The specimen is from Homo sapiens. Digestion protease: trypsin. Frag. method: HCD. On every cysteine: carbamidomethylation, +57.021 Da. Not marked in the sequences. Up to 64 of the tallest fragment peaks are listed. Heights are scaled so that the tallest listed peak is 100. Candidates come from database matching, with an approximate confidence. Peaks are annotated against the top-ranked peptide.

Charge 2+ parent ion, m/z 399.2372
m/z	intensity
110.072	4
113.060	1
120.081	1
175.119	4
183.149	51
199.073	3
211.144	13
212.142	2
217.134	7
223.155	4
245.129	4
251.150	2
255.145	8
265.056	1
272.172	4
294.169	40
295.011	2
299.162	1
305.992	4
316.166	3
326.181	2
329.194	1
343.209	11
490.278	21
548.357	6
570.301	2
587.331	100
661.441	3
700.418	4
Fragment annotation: y1 +R (175.119); y2 +P (272.172); y3 +A (343.209); y4 +F (490.278); y5 +P (587.331); y5²⁺ (294.169); y6 +L (700.418); b2 +PL (211.144); y2-NH3 (255.145); y3-NH3 (326.181); y5-NH3 (570.301); a2 (183.149); internal PF-CO (217.134); internal PF (245.129); internal PFA (316.166); imm(F) (120.081)
Leading candidate: PLPFAPR (prob. 99%)
Mods: none
From protein: 182 kDa tankyrase-1-binding protein (TNKS1BP1, Q9C0C2)